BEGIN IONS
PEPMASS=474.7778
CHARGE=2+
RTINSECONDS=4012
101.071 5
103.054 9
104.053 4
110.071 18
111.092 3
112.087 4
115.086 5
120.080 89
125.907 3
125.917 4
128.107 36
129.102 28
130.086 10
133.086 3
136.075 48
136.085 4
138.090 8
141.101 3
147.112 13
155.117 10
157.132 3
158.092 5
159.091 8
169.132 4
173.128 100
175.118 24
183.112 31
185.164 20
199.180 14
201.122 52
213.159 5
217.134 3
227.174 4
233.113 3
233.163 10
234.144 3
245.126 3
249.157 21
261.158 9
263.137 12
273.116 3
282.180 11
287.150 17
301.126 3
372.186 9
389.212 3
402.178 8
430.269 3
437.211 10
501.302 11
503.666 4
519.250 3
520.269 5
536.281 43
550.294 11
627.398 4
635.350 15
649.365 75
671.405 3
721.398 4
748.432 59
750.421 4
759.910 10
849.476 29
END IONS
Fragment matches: y2 = 233.113 | y3 = 389.212 | y4 = 536.281 | y5 = 649.365 | y6 = 748.432 | y7 = 849.476 | b2 = 201.122 | y3-NH3 = 372.186 | y4-NH3 = 519.250 | b2-H2O = 183.112 | b3-H2O = 282.180 | a2 = 173.128 | int(VI-CO) = 185.164 | int(VI) = 213.159 | int(IF-CO) = 233.163 | int(IF) = 261.158 | immonium R-NH3 = 112.087 | immonium F = 120.080
Call: VTVIFRDV, 99%
Modifications: none; Molecular formula: C44H73N11O12; Cleavages seen: 6 of 7; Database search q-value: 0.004; Measured neutral mass: 947.541 Da; Cleavage: one end was not made by the enzyme; Order not shown by the fragments: D7-V8

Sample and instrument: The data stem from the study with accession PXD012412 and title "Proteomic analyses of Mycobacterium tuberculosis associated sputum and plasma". Species listed for the study: Mycobacterium tuberculosis and Homo sapiens. The sample: extract: FASP tryptic digest. Enzyme used for proteolysis: trypsin. Acquisition: HCD on Q Exactive.